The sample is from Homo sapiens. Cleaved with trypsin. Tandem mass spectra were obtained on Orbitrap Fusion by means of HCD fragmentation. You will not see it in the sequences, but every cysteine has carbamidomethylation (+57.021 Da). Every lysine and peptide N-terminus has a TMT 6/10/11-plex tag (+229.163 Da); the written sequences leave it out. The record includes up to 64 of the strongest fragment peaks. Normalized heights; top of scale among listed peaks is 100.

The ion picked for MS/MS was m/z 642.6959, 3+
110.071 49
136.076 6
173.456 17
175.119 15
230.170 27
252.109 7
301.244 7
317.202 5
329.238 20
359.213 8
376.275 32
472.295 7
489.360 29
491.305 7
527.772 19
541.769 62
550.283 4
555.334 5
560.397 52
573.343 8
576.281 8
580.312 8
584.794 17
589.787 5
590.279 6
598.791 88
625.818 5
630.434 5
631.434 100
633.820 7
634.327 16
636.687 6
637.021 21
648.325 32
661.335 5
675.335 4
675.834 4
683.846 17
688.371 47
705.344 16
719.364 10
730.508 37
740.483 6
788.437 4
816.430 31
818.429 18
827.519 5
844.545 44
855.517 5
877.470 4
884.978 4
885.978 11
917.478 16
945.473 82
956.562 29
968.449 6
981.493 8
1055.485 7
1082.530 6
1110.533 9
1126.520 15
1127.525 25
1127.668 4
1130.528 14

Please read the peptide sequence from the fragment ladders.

The neutral mass of the precursor (m/z 642.6959, 3+) is 1925.066 Da.

From the C-terminus, the y series, with water plus one proton (19.018) as its origin:
y1 376.275: +357.257 = K(+229.16)
y2 489.360: +113.085 = L/I
y3 560.397: +71.037 = A
y4 631.434: +71.037 = A
y5 730.508: +99.074 = V
y6 844.545: +114.037 = N
From the final y ion to the whole peptide (MH+): 1081.53 = residues left unassigned

b ladder, starting at 1.007 for a proton, read from the N-terminus:
b1 359.213: +358.206 = E with the terminal +229.16
b2 472.295: +113.082 = L/I
b3 573.343: +101.048 = T
b4 688.371: +115.028 = D
b5 816.430: +128.059 = Q
b6 945.473: +129.043 = E
b7 1082.530: +137.057 = H

It matches EITDQEHNVAALK, which is 1925.062 Da by calculation. Caveat: nothing in these steps tells L from I.

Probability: 99%
Identified fragments: {"y1": 376.275, "y2": 489.360, "y3": 560.397, "y4": 631.434, "y5": 730.508, "y6": 844.545, "y7²⁺": 491.305, "b1": 359.213, "b2": 472.295, "b3": 573.343, "b4": 688.371, "b5": 816.430, "b6": 945.473, "b7": 1082.530, "b7²⁺": 541.769, "b8²⁺": 598.791, "b9²⁺": 648.325, "b10²⁺": 683.846, "b11²⁺": 719.364, "y6-NH3": 827.519, "b3-H2O": 555.334, "b8-H2O²⁺": 589.787, "b8-NH3²⁺": 590.279, "b10-NH3²⁺": 675.335, "a5": 788.437, "a6": 917.478, "precursor-H2O³⁺": 636.687, "precursor-NH3³⁺": 637.021, "internal-HN": 252.109, "Imm-H": 110.071, "tag ion": 230.170, "b10-NH3²⁺ isotope": 675.834}